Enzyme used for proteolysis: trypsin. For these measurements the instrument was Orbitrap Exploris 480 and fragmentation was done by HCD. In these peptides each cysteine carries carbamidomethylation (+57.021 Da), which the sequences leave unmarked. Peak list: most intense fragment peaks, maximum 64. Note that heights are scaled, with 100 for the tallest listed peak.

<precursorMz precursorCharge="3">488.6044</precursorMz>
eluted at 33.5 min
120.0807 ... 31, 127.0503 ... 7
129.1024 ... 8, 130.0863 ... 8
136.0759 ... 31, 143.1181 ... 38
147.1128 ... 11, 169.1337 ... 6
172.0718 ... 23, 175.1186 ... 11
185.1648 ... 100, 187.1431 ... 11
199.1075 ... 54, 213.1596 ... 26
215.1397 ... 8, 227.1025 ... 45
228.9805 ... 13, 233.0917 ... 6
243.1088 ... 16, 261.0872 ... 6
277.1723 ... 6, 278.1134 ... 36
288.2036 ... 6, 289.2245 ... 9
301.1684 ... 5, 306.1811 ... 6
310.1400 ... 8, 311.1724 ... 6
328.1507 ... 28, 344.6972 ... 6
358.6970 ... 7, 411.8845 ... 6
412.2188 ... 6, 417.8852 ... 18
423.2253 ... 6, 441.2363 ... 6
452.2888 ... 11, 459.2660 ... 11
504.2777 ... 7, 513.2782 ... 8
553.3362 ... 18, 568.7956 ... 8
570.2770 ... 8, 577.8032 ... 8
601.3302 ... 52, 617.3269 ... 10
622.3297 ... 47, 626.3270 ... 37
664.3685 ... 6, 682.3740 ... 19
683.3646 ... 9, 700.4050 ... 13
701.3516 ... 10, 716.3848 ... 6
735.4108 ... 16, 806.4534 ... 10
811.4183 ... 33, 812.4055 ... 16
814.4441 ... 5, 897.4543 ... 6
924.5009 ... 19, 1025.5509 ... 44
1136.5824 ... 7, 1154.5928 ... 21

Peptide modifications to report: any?
Yes. To report: methylation on K11.

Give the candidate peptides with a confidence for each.
#1 VLPETLEETYK(+14.02)K: very likely

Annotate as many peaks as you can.
147.1128 y1+, 289.2245 y2+, 452.2888 y3+, 553.3362 y4+, 277.1723 y4++, 682.3740 y5+, 811.4183 y6+, 924.5009 y7+, 1025.5509 y8+, 513.2782 y8++, 1154.5928 y9+, 577.8032 y9++, 626.3270 y10++, 417.8852 y10+++, 213.1596 b2+, 129.1024 y1-H2O+, 130.0863 y1-NH3+, 664.3685 y5-H2O+, 504.2777 y8-H2O++, 1136.5824 y9-H2O+, 568.7956 y9-H2O++, 617.3269 y10-H2O++, 185.1648 a2+, 187.1431 internal-TL-CO, 199.1075 internal-PE-CO, 215.1397 internal-TL, 227.1025 internal-PE, 306.1811 internal-YK(+14.02), 310.1400 internal-PET-H2O, 328.1507 internal-PET, 441.2363 internal-LPET, 570.2770 internal-PETLE, 136.0759 immonium Y